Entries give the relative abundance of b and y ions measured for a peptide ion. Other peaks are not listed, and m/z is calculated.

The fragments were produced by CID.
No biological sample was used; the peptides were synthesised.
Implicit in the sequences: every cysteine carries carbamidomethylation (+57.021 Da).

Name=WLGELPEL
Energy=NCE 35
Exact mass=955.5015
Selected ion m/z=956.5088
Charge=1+
#m/z,Abundance,Annotation
300.171,15,b2
357.192,3,b3
358.197,43,y3
471.281,22,y4
486.235,20,b4
599.319,100,b5
600.324,5,y5
657.345,6,y6
696.372,7,b6
770.429,2,y7
825.414,27,b7
END

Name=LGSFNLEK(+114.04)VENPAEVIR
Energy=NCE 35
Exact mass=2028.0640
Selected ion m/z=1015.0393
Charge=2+
#m/z,Abundance,Annotation
288.203,2,y2
387.271,16,y3
502.264,6,b8^2
516.314,9,y4
519.256,4,b5
587.351,10,y5
616.320,2,b10^2
632.340,5,b6
634.852,1,y10^2
684.404,100,y6
699.373,2,y11^2
755.915,4,y12^2
761.383,7,b7
798.447,71,y7
812.936,8,y13^2
886.471,8,y14^2
927.489,87,y8
929.987,10,y15^2
958.497,43,y16^2
1003.521,14,b8
1026.558,62,y9
1102.589,32,b9
1231.632,27,b10
1268.696,45,y10
1345.675,31,b11
1397.738,34,y11
1442.727,1,b12
1510.822,12,y12
1513.765,4,b13
1624.865,4,y13
1642.807,7,b14
1741.875,5,b15
1854.960,11,b16
END

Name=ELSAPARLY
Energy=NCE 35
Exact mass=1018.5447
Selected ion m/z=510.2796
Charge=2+
#m/z,Abundance,Annotation
182.081,5,y1
243.134,6,b2
295.165,5,y2
310.182,17,y5^2
330.166,2,b3
345.700,3,y6^2
389.216,3,y7^2
401.203,5,b4
419.743,3,b8^2
451.266,4,y3
522.303,3,y4
619.356,100,y5
690.393,7,y6
725.394,1,b7
777.425,19,y7
838.478,4,b8
END

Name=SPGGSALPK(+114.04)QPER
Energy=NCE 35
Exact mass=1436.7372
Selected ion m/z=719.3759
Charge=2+
#m/z,Abundance,Annotation
299.135,1,b4
386.167,3,b5
401.214,9,y3
434.735,6,y6^2
457.204,3,b6
491.277,3,y7^2
529.273,5,y4
567.799,2,b11^2
570.288,21,b7
598.823,3,y10^2
627.333,9,y11^2
667.341,1,b8
675.860,5,y12^2
771.411,2,y5
868.464,100,y6
909.479,3,b9
981.548,13,y7
1037.537,8,b10
1052.585,7,y8
1139.617,2,y9
1196.638,1,y10
1253.660,2,y11
1263.633,1,b12
END

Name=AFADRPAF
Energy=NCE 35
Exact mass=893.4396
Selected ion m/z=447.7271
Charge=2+
#m/z,Abundance,Annotation
166.086,11,y1
219.113,32,b2
237.123,2,y2
290.150,8,b3
334.176,10,y3
338.674,2,y6^2
365.188,12,b7^2
405.177,4,b4
412.208,12,y7^2
490.277,4,y4
561.278,8,b5
605.304,21,y5
658.331,1,b6
676.341,100,y6
729.368,10,b7
END

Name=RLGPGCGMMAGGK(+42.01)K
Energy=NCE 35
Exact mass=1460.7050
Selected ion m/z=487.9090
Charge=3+
#m/z,Abundance,Annotation
147.113,5,y1
187.624,1,y3^2
212.637,3,b4^2
216.134,1,y4^2
241.148,2,b5^2
251.653,10,y5^2
270.192,9,b2
317.218,21,y2
321.163,3,b6^2
327.214,4,b3
349.674,16,b7^2
374.240,18,y3
382.693,16,y7^2
411.204,13,y8^2
415.194,45,b8^2
424.267,4,b4
431.261,92,y4
480.714,82,b9^2
481.288,54,b5
502.298,56,y5
516.233,100,b10^2
519.730,2,y10^2
544.744,28,b11^2
568.256,6,y11^2
573.254,10,b12^2
596.767,10,y12^2
633.339,36,y6
641.319,12,b6
653.309,8,y13^2
658.307,24,b13^2
698.340,10,b7
764.379,16,y7
821.401,3,y8
829.381,15,b8
960.421,2,b9
END

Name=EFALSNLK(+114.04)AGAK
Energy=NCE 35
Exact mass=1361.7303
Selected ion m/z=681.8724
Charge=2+
#m/z,Abundance,Annotation
218.150,1,y2
275.171,10,y3
277.118,6,b2
346.208,25,y4
348.155,17,b3
451.756,5,y8^2
461.239,5,b4
508.298,14,y9^2
543.817,39,y10^2
548.271,4,b5
588.346,27,y5
608.820,1,b11^2
617.351,9,y11^2
662.314,3,b6
701.430,19,y6
775.398,5,b7
815.473,37,y7
902.505,100,y8
1015.589,24,y9
1017.536,9,b8
1086.627,13,y10
1088.573,6,b9
1145.595,2,b10
1216.632,6,b11
END

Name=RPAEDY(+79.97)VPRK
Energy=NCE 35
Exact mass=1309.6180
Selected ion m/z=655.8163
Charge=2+
#m/z,Abundance,Annotation
254.161,54,b2
325.198,1,b3
400.267,6,y3
454.241,5,b4
493.721,1,y7^2
499.335,3,y4
504.713,2,b8^2
529.239,1,y8^2
569.268,37,b5
577.766,7,y9^2
582.763,100,b9^2
742.365,21,y5
812.297,2,b6
857.392,4,y6
911.366,11,b7
986.434,4,y7
1008.419,2,b8
1057.471,43,y8
1154.524,4,y9
1164.520,5,b9
END

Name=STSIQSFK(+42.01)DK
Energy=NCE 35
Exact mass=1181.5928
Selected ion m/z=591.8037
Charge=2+
#m/z,Abundance,Annotation
189.087,7,b2
262.140,9,y2
276.119,3,b3
389.203,15,b4
397.706,6,y6^2
432.245,16,y3
454.248,3,y7^2
497.764,35,y8^2
517.262,21,b5
518.751,2,b9^2
548.288,4,y9^2
579.314,20,y4
604.294,2,b6
666.346,84,y5
751.362,4,b7
794.404,100,y6
907.488,19,y7
921.468,8,b8
994.520,49,y8
1036.495,7,b9
END

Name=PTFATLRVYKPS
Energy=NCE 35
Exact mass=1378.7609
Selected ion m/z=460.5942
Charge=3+
#m/z,Abundance,Annotation
199.108,11,b2
203.103,19,y2
331.198,2,y3
346.176,2,b3
375.219,2,y6^2
394.227,4,b7^2
417.213,4,b4
431.761,8,y7^2
443.761,6,b8^2
482.285,8,y8^2
494.261,2,y4
517.803,18,y9^2
518.261,13,b5
525.293,2,b9^2
589.340,13,b10^2
591.338,100,y10^2
637.866,6,b11^2
641.861,57,y11^2
963.562,1,y8
1049.578,2,b9
END

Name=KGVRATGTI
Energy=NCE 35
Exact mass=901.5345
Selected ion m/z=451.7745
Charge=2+
#m/z,Abundance,Annotation
132.102,4,y1
233.150,6,y2
290.171,2,y3
307.193,4,b6^2
335.703,5,b7^2
386.227,73,b8^2
441.293,3,b4
512.330,4,b5
613.378,5,b6
618.357,8,y6
670.399,8,b7
717.425,8,y7
771.447,9,b8
774.447,100,y8
END

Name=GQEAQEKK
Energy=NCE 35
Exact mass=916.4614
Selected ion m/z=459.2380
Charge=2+
#m/z,Abundance,Annotation
147.113,10,y1
186.087,47,b2
275.208,78,y2
302.177,6,y5^2
315.130,22,b3
366.698,8,y6^2
386.167,16,b4
404.250,8,y3
430.727,8,y7^2
514.226,14,b5
532.309,6,y4
603.346,65,y5
643.268,33,b6
732.389,100,y6
771.363,14,b7
END

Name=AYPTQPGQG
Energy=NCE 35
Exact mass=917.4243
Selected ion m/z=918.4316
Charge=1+
#m/z,Abundance,Annotation
358.172,35,y4
486.231,5,y5
561.267,21,b5
658.320,1,b6
684.331,100,y7
715.341,2,b7
843.400,20,b8
847.394,2,y8
END